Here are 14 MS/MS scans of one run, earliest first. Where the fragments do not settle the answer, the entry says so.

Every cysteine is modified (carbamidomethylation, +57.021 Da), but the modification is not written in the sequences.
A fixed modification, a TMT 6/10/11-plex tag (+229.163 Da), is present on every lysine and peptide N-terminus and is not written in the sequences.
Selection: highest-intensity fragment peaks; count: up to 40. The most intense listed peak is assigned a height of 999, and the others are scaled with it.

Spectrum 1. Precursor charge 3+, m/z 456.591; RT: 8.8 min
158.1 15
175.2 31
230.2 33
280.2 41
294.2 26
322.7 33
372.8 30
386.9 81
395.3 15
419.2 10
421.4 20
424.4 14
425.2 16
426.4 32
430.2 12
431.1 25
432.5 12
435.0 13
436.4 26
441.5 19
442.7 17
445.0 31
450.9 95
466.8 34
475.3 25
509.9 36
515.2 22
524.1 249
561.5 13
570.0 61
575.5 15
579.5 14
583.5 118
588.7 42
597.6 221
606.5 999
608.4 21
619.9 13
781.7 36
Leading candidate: KGQCNFR (good, 95%)
Elemental formula: C53[13C]8H100N16[15N]2O15S
Share of listed intensity explained: 31%
From protein: Neural cell adhesion molecule L1 (L1cam, P11627)
Precursor neutral mass: 1366.751 Da
Peak assignments: 175.2 y1, 436.4 y3, 781.7 y6, 386.9 b3^2, 524.1 b5^2, 597.6 b6^2, 515.2 b5-H2O^2, 588.7 b6-H2O^2, 450.9 p-H2O^3

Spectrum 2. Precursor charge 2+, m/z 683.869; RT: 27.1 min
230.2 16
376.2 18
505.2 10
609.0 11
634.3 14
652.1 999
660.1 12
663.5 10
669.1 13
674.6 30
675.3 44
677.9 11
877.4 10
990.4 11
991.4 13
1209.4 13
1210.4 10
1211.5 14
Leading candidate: M[+15.9949]LGGEEEK (fair, 80%) / something else (speculative, 20%)
Precursor neutral mass: 1365.723 Da
Peak assignments: 376.2 y1, 505.2 y2, 634.3 y3, 991.4 b7, 674.6 p-H2O^2

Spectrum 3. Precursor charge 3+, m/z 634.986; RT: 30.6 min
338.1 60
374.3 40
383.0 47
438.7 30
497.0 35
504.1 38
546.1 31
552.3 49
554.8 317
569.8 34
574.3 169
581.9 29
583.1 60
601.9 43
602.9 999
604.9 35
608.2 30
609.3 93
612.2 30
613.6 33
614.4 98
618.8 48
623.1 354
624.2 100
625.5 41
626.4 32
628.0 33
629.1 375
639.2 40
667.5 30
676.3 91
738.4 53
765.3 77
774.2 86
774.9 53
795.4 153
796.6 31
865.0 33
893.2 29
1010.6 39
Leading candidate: DTM[+15.9949]TAQNTGVSTLYR (firm, 99%)
Elemental formula: C76[13C]4H132N21[15N]O29S
Share of listed intensity explained: 39%
From protein: Catenin delta-2 (Ctnnd2, O35927)
Precursor neutral mass: 1901.936 Da
Peak assignments: 338.1 y2, 552.3 y4, 639.2 y5, 738.4 y6, 795.4 y7, 1010.6 y9, 569.8 y10^2, 765.3 b5, 554.8 b8^2, 865.0 b14^2, 574.3 b9-H2O^2, 774.2 b13-H2O^2, 676.3 b11^2 or b4-H2O, 629.1 p-H2O^3

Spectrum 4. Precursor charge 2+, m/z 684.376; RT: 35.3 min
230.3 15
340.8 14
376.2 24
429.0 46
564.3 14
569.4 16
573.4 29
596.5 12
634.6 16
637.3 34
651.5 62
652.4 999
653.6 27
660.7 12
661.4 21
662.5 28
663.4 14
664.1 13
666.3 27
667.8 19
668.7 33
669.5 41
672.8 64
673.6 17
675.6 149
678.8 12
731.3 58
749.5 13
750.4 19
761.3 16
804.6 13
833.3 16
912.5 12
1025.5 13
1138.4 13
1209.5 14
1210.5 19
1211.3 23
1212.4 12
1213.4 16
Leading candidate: LLCDNM[+15.9949]K (good, 85%) / LLCTCDK (speculative, 5%)
Elemental formula: C52[13C]8H104N12[15N]2O17S2
Share of listed intensity explained: 13%
Precursor neutral mass: 1366.737 Da
Peak assignments for the first candidate: 376.2 y1, 637.3 y3, 731.3 b4, 675.6 p-H2O^2

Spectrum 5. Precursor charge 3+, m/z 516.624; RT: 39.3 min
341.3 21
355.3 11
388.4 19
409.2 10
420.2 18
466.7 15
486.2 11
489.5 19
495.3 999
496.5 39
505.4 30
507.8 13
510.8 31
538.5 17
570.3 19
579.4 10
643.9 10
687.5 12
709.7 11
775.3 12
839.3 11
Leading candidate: RPIIPGM[+15.9949]EFSR (good, 90%)
Elemental formula: C66[13C]4H115N18[15N]O18S
Share of listed intensity explained: 2%
Precursor neutral mass: 1546.850 Da
Peak assignments: 510.8 p-H2O^3

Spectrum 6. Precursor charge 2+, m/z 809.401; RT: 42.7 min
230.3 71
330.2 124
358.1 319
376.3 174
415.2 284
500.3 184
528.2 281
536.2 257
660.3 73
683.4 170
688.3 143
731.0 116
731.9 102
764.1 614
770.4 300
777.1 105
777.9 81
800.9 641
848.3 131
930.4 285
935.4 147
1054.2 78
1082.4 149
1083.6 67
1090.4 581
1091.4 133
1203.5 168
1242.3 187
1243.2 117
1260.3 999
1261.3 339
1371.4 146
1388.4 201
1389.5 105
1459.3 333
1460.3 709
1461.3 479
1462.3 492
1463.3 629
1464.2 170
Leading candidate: QGLCCSFCK (firm, 99%)
Elemental formula: C62[13C]8H114N16[15N]2O19S3
Share of listed intensity explained: 52%
Precursor neutral mass: 1616.787 Da
Peak assignments: 376.3 y1, 536.2 y2, 683.4 y3, 770.4 y4, 930.4 y5, 1090.4 y6, 1203.5 y7, 1260.3 y8, 358.1 b1, 415.2 b2, 528.2 b3, 688.3 b4, 848.3 b5, 935.4 b6, 1082.4 b7, 1242.3 b8, 330.2 a1, 500.3 a3, 660.3 a4, 1091.4 y6 iso1, 1243.2 b8 iso1, 1261.3 y8 iso1

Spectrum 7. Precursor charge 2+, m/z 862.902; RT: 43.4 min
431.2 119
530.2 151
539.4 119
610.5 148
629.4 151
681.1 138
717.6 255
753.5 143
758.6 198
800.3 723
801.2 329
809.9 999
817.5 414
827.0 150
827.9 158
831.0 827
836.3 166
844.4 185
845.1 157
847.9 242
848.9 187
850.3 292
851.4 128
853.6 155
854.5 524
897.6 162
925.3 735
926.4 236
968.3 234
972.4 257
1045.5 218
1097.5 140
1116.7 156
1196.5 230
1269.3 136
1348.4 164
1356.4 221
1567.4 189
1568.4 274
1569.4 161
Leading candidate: FCSEGDCAISPPR (firm, 98%)
Elemental formula: C69[13C]4H114N19[15N]O24S2
Share of listed intensity explained: 28%
Precursor neutral mass: 1723.789 Da
Peak assignments: 800.3 y7, 972.4 y9, 1348.4 y12, 925.3 b6, 1269.3 b9, 1356.4 b10, 853.6 p-H2O^2, 801.2 y7 iso1, 926.4 b6 iso1

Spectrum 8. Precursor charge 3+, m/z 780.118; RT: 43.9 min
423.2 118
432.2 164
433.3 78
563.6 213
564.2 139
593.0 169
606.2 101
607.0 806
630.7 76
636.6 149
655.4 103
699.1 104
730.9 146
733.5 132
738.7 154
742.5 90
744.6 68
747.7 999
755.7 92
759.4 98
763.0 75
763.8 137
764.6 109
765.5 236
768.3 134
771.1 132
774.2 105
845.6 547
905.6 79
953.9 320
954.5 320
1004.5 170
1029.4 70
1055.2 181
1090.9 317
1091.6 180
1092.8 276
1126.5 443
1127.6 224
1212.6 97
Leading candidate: TTPPTQKPPSPPMSGK (firm, 99%)
Elemental formula: C96[13C]12H179N22[15N]3O29S
Share of listed intensity explained: 58%
Precursor neutral mass: 2337.332 Da
Peak assignments: 845.6 y6, 423.2 y6^2, 1029.4 y8, 1126.5 y9, 564.2 y9^2, 742.5 y10^2, 905.6 y13^2, 636.6 y14^3, 1004.5 y15^2, 432.2 b2, 1212.6 b7, 607.0 b7^2, 655.4 b8^2, 747.7 b10^2, 733.5 y10-H2O^2, 953.9 y14^2 or b14^2, 774.2 p-H2O^3, 1127.6 y9 iso1

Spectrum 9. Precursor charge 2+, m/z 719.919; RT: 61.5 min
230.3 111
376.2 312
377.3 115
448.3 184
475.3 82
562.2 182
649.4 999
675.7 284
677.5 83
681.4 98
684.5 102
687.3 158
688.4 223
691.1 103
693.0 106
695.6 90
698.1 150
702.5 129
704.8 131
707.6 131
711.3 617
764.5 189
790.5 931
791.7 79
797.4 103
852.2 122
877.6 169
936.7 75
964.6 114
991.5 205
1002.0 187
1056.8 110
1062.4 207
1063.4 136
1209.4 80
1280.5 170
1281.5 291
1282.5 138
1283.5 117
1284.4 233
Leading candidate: FANLDSSVK (firm, 99%)
Elemental formula: C59[13C]8H109N13[15N]2O19
Share of listed intensity explained: 53%
Precursor neutral mass: 1437.823 Da
Peak assignments: 376.2 y1, 475.3 y2, 649.4 y4, 764.5 y5, 991.5 y7, 1062.4 y8, 448.3 b2, 790.5 b5, 964.6 b7, 936.7 a7, 562.2 b3 or y3, 877.6 y6 or b6, 711.3 p-H2O^2

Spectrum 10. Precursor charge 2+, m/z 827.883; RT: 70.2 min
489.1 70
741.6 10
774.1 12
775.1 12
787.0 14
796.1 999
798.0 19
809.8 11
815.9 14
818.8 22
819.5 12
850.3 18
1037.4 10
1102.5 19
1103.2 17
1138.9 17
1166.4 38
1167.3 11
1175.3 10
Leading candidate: WM[+15.9949]LEMTEGPCR (fair, 80%) / WMLEM[+15.9949]TEGPCR (speculative, 5%)
Precursor neutral mass: 1653.751 Da
Peak assignments for the first candidate: 489.1 y4, 1166.4 b7, 818.8 p-H2O^2, 1167.3 b7 iso1

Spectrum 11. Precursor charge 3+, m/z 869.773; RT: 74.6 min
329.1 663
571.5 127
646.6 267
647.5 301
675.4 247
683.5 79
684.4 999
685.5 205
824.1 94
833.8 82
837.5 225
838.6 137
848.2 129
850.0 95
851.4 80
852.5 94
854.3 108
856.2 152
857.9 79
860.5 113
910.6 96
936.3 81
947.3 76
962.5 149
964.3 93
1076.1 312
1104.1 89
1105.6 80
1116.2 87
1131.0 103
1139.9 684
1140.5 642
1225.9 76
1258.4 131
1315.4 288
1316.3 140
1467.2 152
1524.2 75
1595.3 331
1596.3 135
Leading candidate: DLLLPESCTGPPQGQAEGAGAPGR (good, 90%)
Elemental formula: C107[13C]4H180N31[15N]O38S
Share of listed intensity explained: 57%
From protein: Retinoic acid-induced protein 1 (Rai1, Q61818)
Precursor neutral mass: 2606.297 Da
Peak assignments: 329.1 y3, 646.6 y14^2, 675.4 y15^2, 962.5 y20^2, 571.5 b3, 684.4 b4, 910.6 b6, 1258.4 b9, 1315.4 b10, 848.2 b14^2, 947.3 b16^2, 1076.1 b19^2, 1139.9 b21^2, 1131.0 b21-H2O^2, 685.5 b4 iso1, 1316.3 b10 iso1

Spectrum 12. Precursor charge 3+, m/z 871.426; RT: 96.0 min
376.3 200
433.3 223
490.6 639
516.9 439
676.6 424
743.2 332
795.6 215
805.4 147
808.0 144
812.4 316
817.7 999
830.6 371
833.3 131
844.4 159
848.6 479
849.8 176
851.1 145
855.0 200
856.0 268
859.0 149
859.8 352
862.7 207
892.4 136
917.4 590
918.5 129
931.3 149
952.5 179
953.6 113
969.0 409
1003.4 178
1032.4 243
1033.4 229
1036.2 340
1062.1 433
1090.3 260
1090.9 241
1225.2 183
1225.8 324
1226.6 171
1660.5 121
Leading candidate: SPESLSSPAM[+15.9949]EDLAM[+15.9949]EWGGK (good, 90%)
Elemental formula: C106[13C]8H180N24[15N]2O39S2
Share of listed intensity explained: 50%
From protein: Microtubule-associated protein 1A (Map1a, Q9QYR6)
Precursor neutral mass: 2611.256 Da
Peak assignments: 376.3 y1, 433.3 y2, 490.6 y3, 676.6 y4, 805.4 y5, 952.5 y6, 848.6 y13^2, 892.4 y14^2, 743.2 b5, 830.6 b6, 917.4 b7, 795.6 b13^2, 969.0 b16^2, 1062.1 b17^2, 812.4 b6-H2O, 1090.9 b18^2 or y18-H2O^2, 918.5 b7 iso1, 953.6 y6 iso1

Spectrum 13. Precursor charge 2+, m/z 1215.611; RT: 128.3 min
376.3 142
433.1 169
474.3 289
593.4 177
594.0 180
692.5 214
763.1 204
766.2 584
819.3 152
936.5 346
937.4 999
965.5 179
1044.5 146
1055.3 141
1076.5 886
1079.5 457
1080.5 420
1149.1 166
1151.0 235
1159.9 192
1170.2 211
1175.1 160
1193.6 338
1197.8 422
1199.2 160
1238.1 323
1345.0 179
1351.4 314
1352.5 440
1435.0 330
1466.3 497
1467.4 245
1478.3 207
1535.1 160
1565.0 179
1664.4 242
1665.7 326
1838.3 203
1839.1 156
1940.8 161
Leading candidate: LMYEVVDNSSNWAVCGK (firm, 99%)
Elemental formula: C101[13C]8H170N24[15N]2O32S2
Share of listed intensity explained: 36%
Precursor neutral mass: 2429.207 Da
Peak assignments: 376.3 y1, 433.1 y2, 593.4 y3, 692.5 y4, 763.1 y5, 1351.4 y10, 1466.3 y11, 1044.5 y16^2, 474.3 b2, 766.2 b4, 1079.5 b7, 1193.6 b8, 936.5 a6, 1467.4 y11 iso1

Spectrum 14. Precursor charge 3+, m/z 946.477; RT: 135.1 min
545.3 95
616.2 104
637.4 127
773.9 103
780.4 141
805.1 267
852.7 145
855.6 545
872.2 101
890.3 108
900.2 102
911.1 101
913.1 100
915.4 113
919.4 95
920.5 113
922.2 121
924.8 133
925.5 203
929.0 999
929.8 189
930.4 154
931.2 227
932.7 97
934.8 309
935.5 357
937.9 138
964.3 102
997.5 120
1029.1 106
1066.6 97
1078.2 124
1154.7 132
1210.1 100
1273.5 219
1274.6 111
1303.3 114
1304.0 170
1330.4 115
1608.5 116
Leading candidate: QFGM[+15.9949]APSIGPVSFPEAQEGLM[+15.9949]GIGR (tentative, 60%) / something else (tentative, 40%)
Precursor neutral mass: 2836.409 Da
Peak assignments: 1273.5 y12, 637.4 y12^2, 852.7 y16^2, 937.9 y18^2, 780.4 b5, 964.3 b7, 1304.0 b23^2, 545.3 b3-NH3, 773.9 b13-H2O^2, 1274.6 y12 iso1

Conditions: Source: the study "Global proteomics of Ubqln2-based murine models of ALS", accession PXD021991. Organisms in this study: Homo sapiens and Mus musculus. Recorded for this sample: material: hippocampus; tmt channels: Ubqln2 knockout and wild type littermates mixed; method: TMT10-plex SPS-MS3, Orbitrap Fusion; fraction: 1. Digested with trypsin. The peptide ions were fragmented by CID. The fragment scans are low resolution (about ±0.5 m/z).